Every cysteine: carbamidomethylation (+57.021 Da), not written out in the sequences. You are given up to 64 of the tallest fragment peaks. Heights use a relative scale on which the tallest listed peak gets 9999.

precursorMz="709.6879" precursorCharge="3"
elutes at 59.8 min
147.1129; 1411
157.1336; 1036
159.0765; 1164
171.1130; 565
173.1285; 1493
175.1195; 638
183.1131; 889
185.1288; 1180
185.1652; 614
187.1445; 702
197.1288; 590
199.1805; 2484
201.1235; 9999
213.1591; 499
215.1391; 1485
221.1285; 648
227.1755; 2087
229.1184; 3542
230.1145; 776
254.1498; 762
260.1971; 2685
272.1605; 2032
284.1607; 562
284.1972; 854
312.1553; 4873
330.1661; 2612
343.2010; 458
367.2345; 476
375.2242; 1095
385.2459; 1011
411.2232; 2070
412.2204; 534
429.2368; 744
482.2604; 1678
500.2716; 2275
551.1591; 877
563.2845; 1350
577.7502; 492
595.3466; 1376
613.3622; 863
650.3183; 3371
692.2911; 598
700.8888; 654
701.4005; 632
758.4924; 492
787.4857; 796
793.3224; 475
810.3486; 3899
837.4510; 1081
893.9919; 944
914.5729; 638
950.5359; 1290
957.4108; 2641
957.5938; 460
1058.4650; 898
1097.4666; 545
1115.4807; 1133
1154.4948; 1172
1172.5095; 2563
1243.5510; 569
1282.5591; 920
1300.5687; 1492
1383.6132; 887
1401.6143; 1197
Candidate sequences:
1) DLTVAIITGAGGTFCSGMDLK | 0.99
Mods: only the fixed ones | Chemical formula: C91H151N23O31S2 | Intensity explained: 83% | Bond coverage: 18 of 20 | From protein: Enoyl-CoA hydratase (FRAAL3799, Q0RJ70) | Protein positions: 47-67 | Species: Frankia alni
Assignments: 201.1235 -> a2; 312.1553 -> b3-18; 810.3486 -> y7; 229.1184 -> b2; 650.3183 -> y6; 260.1971 -> y2; 957.4108 -> y8; 330.1661 -> b3; 1172.5095 -> y11; 199.1805 -> int II-28; 500.2716 -> b5; 227.1755 -> int II; 411.2232 -> b4-18; 272.1605 -> int TVA; 482.2604 -> b5-18; 1300.5687 -> y13; 215.1391 -> int LT; 147.1129 -> y1; 595.3466 -> b6-18; 563.2845 -> y5; 1401.6143 -> y14; 185.1288 -> int AI; 1154.4948 -> y11-18; 159.0765 -> int TG; 1115.4807 -> y10; 375.2242 -> y3; 157.1336 -> int AI-28; 385.2459 -> int LTVA; 1282.5591 -> y13-18; 1058.4650 -> y9; 1383.6132 -> y14-18; 613.3622 -> b6; 284.1972 -> int VAI; 230.1145 -> int TGA; 254.1498 -> int TVA-18; 429.2368 -> b4; 187.1445 -> int LT-28; 197.1288 -> int LT-18; 1243.5510 -> y12; 171.1130 -> int VA; 1097.4666 -> y10-18; 577.7502 -> y11-18^2; 793.3224 -> y7-17

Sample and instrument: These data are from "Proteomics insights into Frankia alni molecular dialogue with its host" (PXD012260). Sample origin: Frankia alni ACN14a. Recorded for this sample: strain: ACN14a. Cleaved with trypsin. The peptides were measured on Q Exactive.